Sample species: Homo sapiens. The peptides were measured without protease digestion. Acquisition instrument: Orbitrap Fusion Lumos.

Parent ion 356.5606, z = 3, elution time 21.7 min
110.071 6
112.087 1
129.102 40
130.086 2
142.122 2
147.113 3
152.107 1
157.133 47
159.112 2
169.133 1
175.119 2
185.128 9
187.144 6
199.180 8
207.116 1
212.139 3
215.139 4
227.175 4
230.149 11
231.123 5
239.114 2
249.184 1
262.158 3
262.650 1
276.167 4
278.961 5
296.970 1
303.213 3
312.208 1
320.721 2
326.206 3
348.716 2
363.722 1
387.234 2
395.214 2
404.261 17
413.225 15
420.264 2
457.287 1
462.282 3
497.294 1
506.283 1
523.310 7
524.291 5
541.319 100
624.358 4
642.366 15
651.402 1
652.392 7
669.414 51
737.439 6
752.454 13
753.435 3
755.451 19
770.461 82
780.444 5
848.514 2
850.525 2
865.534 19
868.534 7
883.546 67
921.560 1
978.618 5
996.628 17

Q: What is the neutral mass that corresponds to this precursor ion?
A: Taking the proton mass 1.00728 off the m/z and then multiplying by 3 gives 1066.660 Da.

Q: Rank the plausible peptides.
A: ALLTKHTRK (99%)

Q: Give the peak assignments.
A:
110.071 immonium H
112.087 immonium R-NH3
129.102 y1-H2O
130.086 y1-NH3
147.113 y1
157.133 a2
185.128 b2
187.144 internal LT-CO
199.180 internal LL-CO
212.139 internal TK-H2O
215.139 internal LT
227.175 internal LL
230.149 internal TK
239.114 internal HT
262.158 y4-H2O²⁺
262.650 y4-NH3²⁺
303.213 y2
326.206 y5-H2O²⁺
387.234 y3-NH3
395.214 internal HTR
404.261 y3
523.310 y4-H2O
524.291 y4-NH3
541.319 y4
651.402 y5-H2O
652.392 y5-NH3
669.414 y5
752.454 y6-H2O
753.435 y6-NH3
770.461 y6
865.534 y7-H2O
883.546 y7
921.560 b8
978.618 y8-H2O
996.628 y8

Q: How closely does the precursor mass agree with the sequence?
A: Calculation gives m/z 356.5610, hence an error of -1.1 ppm.